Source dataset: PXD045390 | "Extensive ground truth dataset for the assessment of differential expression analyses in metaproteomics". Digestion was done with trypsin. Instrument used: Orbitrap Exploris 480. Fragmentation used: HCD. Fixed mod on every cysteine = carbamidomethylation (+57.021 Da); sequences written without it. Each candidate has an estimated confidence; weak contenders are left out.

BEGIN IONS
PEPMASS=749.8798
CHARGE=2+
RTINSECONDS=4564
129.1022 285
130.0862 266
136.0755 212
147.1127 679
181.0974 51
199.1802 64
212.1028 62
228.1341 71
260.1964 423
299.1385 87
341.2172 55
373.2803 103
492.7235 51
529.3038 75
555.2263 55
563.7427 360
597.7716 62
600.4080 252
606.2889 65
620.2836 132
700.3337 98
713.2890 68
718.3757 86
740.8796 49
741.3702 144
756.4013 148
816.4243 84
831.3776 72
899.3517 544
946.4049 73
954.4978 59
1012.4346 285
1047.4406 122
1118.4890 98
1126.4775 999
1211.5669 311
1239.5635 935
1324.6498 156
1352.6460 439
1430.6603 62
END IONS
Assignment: YYDRDADLNLIK
Assignment confidence: 99%
Other contenders: n/a
Monoisotopic mass: 1497.7464 Da; Precursor mass error: -0.9 ppm; Cleavages seen: 7 of 11; Observed mass: 1497.745 Da; Residues the ladder does not order: Y1-D3, R4-D5, A6-D7
Peak labels: y1-18 at 129.1022 | y1-17 at 130.0862 | imm(Y) at 136.0755 | y1 at 147.1127 | int(LN) at 228.1341 | y2 at 260.1964 | a2 at 299.1385 | int(LNL) at 341.2172 | y3 at 373.2803 | y9(2+) at 529.3038 | b9-17(2+) at 555.2263 | b9(2+) at 563.7427 | y5 at 600.4080 | b10(2+) at 620.2836 | b5 at 713.2890 | prec-18(2+) at 740.8796 | prec-17(2+) at 741.3702 | b7 at 899.3517 | b8 at 1012.4346 | b9 at 1126.4775 | a10 at 1211.5669 | b10 at 1239.5635 | a11 at 1324.6498 | b11 at 1352.6460